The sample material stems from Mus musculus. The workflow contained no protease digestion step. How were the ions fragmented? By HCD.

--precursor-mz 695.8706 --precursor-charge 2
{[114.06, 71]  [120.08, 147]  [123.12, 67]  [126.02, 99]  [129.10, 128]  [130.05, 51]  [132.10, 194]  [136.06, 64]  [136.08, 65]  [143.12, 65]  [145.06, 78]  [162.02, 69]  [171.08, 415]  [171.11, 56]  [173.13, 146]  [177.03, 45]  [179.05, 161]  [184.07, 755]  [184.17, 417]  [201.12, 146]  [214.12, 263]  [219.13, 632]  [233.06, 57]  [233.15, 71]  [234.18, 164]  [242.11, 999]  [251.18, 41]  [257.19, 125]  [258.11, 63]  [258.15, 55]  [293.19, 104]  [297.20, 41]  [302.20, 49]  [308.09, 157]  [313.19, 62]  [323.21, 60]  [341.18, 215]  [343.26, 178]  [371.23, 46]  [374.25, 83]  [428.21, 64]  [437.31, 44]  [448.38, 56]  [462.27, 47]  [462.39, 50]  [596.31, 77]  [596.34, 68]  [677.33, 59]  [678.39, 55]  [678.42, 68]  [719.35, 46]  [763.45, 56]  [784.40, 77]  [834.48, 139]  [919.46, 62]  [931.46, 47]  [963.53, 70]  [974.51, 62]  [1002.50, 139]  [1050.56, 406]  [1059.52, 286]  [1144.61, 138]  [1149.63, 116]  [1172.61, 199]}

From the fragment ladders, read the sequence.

The precursor has m/z 695.8706 and charge 2+, which gives a neutral mass of 1389.727 Da.

The y series goes from the C-terminus, and its starting value is water plus a proton (19.018):
y1 132.10: +113.08 = L/I
y2 219.13: +87.03 = S
y(n) 763.45: +544.32 = a gap, left open
y(n) 834.48: +71.03 = A
y(n) 963.53: +129.05 = E
y(n) 1050.56: +87.03 = S
y(n) 1149.63: +99.07 = V
Subtracting the last y ion from MH+: 241.10 = a gap, left open

b series (read from the N-terminus; start 1.007, a proton):
b1 114.06: +113.05 = A with the terminal +42.01
b2 171.08: +57.02 = G
b3 242.11: +71.03 = A
b4 341.18: +99.07 = V
b5 428.21: +87.03 = S
b(n) 784.40: +356.19 = a gap, left open
b(n) 931.46: +147.06 = F
b(n) 1002.50: +71.04 = A
b(n) 1059.52: +57.02 = G
b(n) 1172.61: +113.09 = L/I
MH+ - H2O - last b ion: 200.11 = tentatively L/I + S, or T + V, order unknown

b 784.40 plus y 763.45 differs from the neutral mass plus two protons by 156.11 = R

The spectrum is assigned to [Acetyl]-AGAVSEARFAGLSL, calculated mass 1389.725 Da. The steps do not tell L from I, so the letters chosen there are not shown by the ladders.

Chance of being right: 0.99
Identified fragments: 114.06 b1, 120.08 Imm-F, 132.10 y1, 143.12 int. AV-CO, 171.08 b2, 171.11 int. AV, 201.12 y2-H2O, 214.12 a3, 219.13 y2, 242.11 b3, 258.15 int. AVS, 313.19 a4, 341.18 b4, 371.23 y4-H2O, 428.21 b5, 763.45 y7, 784.40 b8, 834.48 y8, 931.46 b9, 963.53 y9, 974.51 a10, 1002.50 b10, 1050.56 y10, 1059.52 b11, 1144.61 a12, 1149.63 y11, 1172.61 b12